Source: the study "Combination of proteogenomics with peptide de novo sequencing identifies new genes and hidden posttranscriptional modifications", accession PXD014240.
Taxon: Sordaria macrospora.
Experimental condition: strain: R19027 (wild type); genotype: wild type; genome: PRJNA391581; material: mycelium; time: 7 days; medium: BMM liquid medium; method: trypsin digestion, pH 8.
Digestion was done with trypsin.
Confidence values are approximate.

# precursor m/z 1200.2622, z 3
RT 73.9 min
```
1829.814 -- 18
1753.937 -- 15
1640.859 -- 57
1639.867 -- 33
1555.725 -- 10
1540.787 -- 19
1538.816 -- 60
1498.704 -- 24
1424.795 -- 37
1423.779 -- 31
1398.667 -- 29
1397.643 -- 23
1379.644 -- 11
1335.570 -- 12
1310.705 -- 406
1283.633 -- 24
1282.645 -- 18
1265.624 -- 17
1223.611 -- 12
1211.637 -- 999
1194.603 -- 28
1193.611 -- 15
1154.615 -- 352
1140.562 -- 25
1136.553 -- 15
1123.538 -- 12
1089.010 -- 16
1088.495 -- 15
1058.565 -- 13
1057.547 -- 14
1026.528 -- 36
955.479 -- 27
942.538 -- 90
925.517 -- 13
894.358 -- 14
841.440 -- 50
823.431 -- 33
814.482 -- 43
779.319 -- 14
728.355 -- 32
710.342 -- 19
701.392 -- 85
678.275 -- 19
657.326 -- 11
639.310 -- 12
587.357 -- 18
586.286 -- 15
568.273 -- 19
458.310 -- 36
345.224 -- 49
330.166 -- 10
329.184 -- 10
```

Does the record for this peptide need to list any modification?
Yes. Modification list: oxidation on M20.

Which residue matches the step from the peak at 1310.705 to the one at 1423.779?
Between the peaks lies a gap of 113.074, matching leucine or isoleucine (L/I), for which the residue mass is 113.084.

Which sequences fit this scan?
EKAAADAALNANAADTGGSM(+15.99)ITDIVGPDQINEIVAR
Confidence in the match: almost certain
Lower-ranked matches: none found

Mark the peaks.
345.224 [y3+ +VAR]; 458.310 [y4+ +I]; 587.357 [y5+ +E]; 701.392 [y6+ +N]; 814.482 [y7+ +I]; 942.538 [y8+ +Q]; 1057.547 [y9+ +D]; 1154.615 [y10+ +P]; 1211.637 [y11+ +G]; 1310.705 [y12+ +V]; 1423.779 [y13+ +I]; 1538.816 [y14+ +D]; 1639.867 [y15+ +T]; 1194.603 [y23++]; 1379.644 [y27++]; 329.184 [b3+ +EKA]; 586.286 [b6+ +AAD]; 657.326 [b7+ +A]; 728.355 [b8+ +A]; 841.440 [b9+ +L]; 955.479 [b10+ +N]; 1026.528 [b11+ +A]; 1140.562 [b12+ +N]; 1282.645 [b14+ +AA]; 1397.643 [b15+ +D]; 1498.704 [b16+ +T]; 1555.725 [b17+ +G]; 1088.495 [b23++]; 925.517 [y8-NH3+]; 568.273 [b6-H2O+]; 639.310 [b7-H2O+]; 710.342 [b8-H2O+]; 823.431 [b9-H2O+]; 1123.538 [b12-NH3+]; 1193.611 [b13-H2O+]; 1265.624 [b14-NH3+]; 1829.814 [b20-NH3+]; 330.166 [internal ITD]; 1640.859 [y15+ 13C]

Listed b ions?
b3, b6, b7, b8, b9, b10, b11, b12, b14, b15, b16, b17 and b23.

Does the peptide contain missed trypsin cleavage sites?
Yes; the enzyme missed 1, after K2.